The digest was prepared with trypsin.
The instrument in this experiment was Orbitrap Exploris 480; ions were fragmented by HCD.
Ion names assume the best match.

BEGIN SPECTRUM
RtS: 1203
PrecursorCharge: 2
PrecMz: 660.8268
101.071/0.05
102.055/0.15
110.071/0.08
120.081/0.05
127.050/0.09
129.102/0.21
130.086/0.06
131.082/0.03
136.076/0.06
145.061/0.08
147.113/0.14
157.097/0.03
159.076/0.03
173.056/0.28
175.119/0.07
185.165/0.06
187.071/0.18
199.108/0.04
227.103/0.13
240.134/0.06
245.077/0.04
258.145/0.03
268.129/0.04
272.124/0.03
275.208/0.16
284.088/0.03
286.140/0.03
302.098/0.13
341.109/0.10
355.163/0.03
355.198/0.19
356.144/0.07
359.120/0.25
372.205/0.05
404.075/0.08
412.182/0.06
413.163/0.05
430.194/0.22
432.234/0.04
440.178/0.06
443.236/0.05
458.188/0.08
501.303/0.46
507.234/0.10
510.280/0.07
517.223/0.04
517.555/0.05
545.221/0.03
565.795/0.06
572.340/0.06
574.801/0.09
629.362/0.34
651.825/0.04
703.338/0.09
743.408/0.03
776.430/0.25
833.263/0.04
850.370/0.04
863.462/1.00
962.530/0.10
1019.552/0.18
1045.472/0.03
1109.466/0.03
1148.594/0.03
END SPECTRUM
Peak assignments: 147.113 y1; 275.208 y2; 501.303 y4; 572.340 y5; 629.362 y6; 776.430 y7; 863.462 y8; 432.234 y8²⁺; 962.530 y9; 1019.552 y10; 510.280 y10²⁺; 1148.594 y11; 574.801 y11²⁺; 173.056 b2; 302.098 b3; 359.120 b4; 458.188 b5; 545.221 b6; 129.102 y1-H2O; 130.086 y1-NH3; 565.795 y11-H2O²⁺; 284.088 b3-H2O; 341.109 b4-H2O; 440.178 b5-H2O; 145.061 a2; 430.194 a5; 517.223 a6; 651.825 prec-H2O²⁺; 157.097 internal GV; 159.076 internal EG-CO; 187.071 internal EG; 199.108 internal PE-CO; 227.103 internal PE; 240.134 internal EK-H2O; 245.077 internal DE; 258.145 internal EK; 268.129 internal EGV-H2O; 286.140 internal EGV; 355.163 internal GAPE; 355.198 internal PEK; 102.055 E immonium; 120.081 F immonium
Peptide: GDEGVSFGAPEKK
Match confidence: 99%
PTMs: none; Molecular formula: C57H89N15O21; Precursor mass error: +2.5 ppm; Explained intensity: 82%; Observed mass: 1319.639 Da